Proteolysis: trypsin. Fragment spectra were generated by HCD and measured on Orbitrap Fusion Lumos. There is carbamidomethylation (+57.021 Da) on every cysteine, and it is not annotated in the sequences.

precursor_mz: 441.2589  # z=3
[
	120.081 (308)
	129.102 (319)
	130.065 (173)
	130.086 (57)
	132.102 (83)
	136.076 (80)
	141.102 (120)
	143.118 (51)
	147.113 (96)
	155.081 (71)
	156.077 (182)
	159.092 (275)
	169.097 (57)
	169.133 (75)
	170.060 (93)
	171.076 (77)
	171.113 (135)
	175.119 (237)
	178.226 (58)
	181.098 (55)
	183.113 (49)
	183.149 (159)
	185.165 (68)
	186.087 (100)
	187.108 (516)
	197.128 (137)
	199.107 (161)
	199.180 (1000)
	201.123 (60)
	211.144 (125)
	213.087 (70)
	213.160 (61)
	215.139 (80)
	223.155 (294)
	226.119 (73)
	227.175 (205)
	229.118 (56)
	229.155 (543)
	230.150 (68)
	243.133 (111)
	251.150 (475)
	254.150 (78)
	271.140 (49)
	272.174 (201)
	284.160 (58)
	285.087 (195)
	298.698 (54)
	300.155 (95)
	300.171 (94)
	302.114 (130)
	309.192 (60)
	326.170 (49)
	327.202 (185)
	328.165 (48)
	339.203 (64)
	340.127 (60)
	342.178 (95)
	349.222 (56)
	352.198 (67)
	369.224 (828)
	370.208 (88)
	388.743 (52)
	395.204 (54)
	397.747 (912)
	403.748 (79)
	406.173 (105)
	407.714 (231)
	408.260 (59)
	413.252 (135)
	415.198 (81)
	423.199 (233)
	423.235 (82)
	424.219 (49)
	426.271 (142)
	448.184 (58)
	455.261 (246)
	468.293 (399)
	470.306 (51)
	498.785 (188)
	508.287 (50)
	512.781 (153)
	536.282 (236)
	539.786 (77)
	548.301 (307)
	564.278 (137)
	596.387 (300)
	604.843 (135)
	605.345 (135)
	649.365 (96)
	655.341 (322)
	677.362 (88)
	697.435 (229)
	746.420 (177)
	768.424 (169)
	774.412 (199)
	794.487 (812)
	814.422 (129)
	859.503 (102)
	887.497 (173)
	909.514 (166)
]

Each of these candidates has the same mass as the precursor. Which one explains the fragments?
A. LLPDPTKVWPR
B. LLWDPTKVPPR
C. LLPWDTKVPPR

LLWDPTKVPPR (B). Ion matches (b and y): 5 for A, 16 for B and 11 for C.

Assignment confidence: confident
Annotation: 199.180 -> a2, 397.747 -> y7++, 369.224 -> y3, 794.487 -> y7, 468.293 -> y4, 548.301 -> y9++, 596.387 -> y5, 159.092 -> imm(W), 455.261 -> y8++, 175.119 -> y1, 697.435 -> y6, 227.175 -> b2, 272.174 -> y2, 327.202 -> int PTK, 909.514 -> y8, 426.271 -> int PTKV, 413.252 -> b3, 604.843 -> y10++, 605.345 -> y10++ isotope, 415.198 -> int LWD, 539.786 -> y9-NH3++, 352.198 -> y3-NH3, 309.192 -> int PTK-H2O, 349.222 -> y6++, 298.698 -> y5++, 388.743 -> y7-H2O++